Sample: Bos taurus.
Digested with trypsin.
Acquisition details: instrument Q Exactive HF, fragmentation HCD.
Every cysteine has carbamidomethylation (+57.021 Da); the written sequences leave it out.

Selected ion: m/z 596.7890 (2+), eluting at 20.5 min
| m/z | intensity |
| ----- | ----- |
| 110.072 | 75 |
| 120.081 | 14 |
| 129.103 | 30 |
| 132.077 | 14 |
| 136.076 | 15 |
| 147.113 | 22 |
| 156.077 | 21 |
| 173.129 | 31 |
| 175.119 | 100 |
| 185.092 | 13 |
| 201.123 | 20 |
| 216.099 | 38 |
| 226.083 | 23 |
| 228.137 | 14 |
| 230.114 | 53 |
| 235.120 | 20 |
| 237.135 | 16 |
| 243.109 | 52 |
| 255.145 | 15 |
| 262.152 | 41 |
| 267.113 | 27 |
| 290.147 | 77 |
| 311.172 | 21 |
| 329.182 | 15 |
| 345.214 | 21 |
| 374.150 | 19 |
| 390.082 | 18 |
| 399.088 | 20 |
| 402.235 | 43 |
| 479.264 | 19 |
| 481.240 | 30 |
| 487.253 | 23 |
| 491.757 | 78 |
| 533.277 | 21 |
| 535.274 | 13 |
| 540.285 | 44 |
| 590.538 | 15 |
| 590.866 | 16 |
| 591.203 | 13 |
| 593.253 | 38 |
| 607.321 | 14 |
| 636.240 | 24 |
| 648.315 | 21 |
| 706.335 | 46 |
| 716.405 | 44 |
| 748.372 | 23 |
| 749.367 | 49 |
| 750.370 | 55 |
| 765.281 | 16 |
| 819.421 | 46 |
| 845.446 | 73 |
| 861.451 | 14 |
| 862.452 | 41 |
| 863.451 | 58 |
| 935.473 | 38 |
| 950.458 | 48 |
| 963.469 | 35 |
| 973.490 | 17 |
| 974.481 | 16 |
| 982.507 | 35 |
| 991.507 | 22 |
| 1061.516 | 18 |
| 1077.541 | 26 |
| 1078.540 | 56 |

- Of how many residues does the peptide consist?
  10 amino acid residues.

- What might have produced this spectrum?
  NQMLISEDSR (0.99)

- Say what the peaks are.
  m/z 175.119: y(1) +R
m/z 262.152: y(2) +S
m/z 593.253: y(5) +SED
m/z 706.335: y(6) +I
m/z 819.421: y(7) +L
m/z 950.458: y(8) +M
m/z 243.109: b(2) +NQ
m/z 374.150: b(3) +M
m/z 226.083: b(2)-NH3
Probably mixed in: ISQLTNMGPTK/2 at m/z 595.32, with y(1) 147.113, b(2) 201.123, b(3) 329.182, y(3) 345.214, y(4) 402.235, y(5) 533.277, y(8) 861.451